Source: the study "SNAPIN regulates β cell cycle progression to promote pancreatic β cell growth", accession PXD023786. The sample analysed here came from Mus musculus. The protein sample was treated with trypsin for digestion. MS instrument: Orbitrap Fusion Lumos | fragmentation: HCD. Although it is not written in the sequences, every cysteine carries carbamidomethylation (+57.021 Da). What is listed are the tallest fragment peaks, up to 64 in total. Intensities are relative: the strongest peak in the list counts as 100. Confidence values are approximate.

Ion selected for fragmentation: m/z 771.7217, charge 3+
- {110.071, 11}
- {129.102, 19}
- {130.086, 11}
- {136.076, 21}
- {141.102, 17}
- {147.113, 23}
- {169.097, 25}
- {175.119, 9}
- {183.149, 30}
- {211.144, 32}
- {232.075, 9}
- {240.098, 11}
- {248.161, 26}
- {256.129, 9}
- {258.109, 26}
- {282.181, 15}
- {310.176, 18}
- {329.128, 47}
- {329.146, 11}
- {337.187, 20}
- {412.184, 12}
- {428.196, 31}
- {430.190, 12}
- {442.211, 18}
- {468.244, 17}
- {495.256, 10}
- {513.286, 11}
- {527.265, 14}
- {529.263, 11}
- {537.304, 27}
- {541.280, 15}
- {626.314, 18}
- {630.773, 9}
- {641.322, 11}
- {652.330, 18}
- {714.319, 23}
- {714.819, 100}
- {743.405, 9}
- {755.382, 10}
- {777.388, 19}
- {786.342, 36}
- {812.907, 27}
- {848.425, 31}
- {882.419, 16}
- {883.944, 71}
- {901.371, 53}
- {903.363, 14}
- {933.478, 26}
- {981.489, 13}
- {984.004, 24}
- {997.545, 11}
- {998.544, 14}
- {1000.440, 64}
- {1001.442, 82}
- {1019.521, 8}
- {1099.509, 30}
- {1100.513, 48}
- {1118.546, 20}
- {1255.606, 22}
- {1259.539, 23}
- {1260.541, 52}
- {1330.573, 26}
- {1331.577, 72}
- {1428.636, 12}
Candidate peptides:
1) SSTATVAAAGQIHHVTEN[+0.9840]GGLYK, 0.99
Molecular formula: C99H157N29O35 | Share of listed intensity explained: 31% | Backbone bonds with an ion: 15 of 22 | From protein: Serine palmitoyltransferase 2 (Sptlc2, P97363) | Protein positions: 32-54 | Taxon: Mus musculus | Measured neutral mass: 2312.143 Da | Order taken from the database: S1-T3, G10-I12, T16-E17, G19-L21
Ion assignments: y17++ 883.944, y16++ 848.425, y5 537.304, y15++ 812.907, y18++ 933.478, b3-H2O 258.109, y19++ 984.004, y1 147.113, y11 1255.606, Y immonium 136.076, y10 1118.546, y1-H2O 129.102, y14++ 777.388, y2 310.176, y6 652.330, y8 882.419, y9 981.489, b5-H2O 430.190, b4-H2O 329.146, H immonium 110.071, y1-NH3 130.086, b6-H2O 529.263, y20++ 1019.521